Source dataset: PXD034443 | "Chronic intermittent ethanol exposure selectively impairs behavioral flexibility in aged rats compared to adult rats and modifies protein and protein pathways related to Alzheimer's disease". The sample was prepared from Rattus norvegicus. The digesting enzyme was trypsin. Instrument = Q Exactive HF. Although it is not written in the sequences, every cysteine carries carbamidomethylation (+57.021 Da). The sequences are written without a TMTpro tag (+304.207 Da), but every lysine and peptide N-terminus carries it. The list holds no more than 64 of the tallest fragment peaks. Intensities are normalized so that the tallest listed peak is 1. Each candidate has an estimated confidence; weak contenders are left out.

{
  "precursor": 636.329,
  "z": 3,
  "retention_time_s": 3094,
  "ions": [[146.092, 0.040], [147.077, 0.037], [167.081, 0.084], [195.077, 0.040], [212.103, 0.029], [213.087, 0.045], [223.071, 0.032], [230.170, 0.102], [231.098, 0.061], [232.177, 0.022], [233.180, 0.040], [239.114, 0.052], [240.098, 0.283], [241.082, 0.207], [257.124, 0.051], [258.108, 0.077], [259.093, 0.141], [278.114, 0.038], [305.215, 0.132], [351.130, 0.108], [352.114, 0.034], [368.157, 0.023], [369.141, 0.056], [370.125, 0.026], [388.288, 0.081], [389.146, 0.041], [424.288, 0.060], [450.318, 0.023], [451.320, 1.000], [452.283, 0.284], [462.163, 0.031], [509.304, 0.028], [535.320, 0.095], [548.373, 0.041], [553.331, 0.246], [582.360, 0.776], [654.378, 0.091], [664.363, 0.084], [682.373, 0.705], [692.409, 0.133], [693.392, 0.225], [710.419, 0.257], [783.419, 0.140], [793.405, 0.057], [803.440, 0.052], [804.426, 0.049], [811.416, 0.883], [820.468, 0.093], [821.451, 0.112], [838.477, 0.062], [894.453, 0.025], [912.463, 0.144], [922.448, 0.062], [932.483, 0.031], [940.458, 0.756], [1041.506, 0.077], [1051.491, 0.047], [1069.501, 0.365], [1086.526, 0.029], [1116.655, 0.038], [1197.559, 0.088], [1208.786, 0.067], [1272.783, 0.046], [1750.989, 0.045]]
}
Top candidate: FTEEEEQQMK
Certainty: 99%
PTMs: only the fixed ones; Monoisotopic mass: 1905.9639 Da; Explained intensity: 85%; Backbone bonds with an ion: 9 of 9; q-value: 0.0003; Source protein: Proline dehydrogenase (Prodh, F1MAR6); Protein's organism: Rattus norvegicus; Stretches of unproven order: none
Peak labels: y1 (451.320), b4 (811.416), y2 (582.360), b5 (940.458), b3 (682.373), b6 (1069.501), b1 (452.283), int EQ-H2O (240.098), y3 (710.419), b2 (553.331), y3-NH3 (693.392), int EE-H2O (241.082), a5 (912.463), int EE (259.093), a4 (783.419), y3-H2O (692.409), cleaved tag (305.215), y4-NH3 (821.451), b2-H2O (535.320), y4-H2O (820.468), a3 (654.378), b7 (1197.559), b3-H2O (664.363), int EQ (258.108), a6 (1041.506), y4 (838.477), b5-H2O (922.448), int TE (231.098), a1 (424.288), b4-H2O (793.405), int QQ (257.124), b6-H2O (1051.491), int TE-H2O (213.087)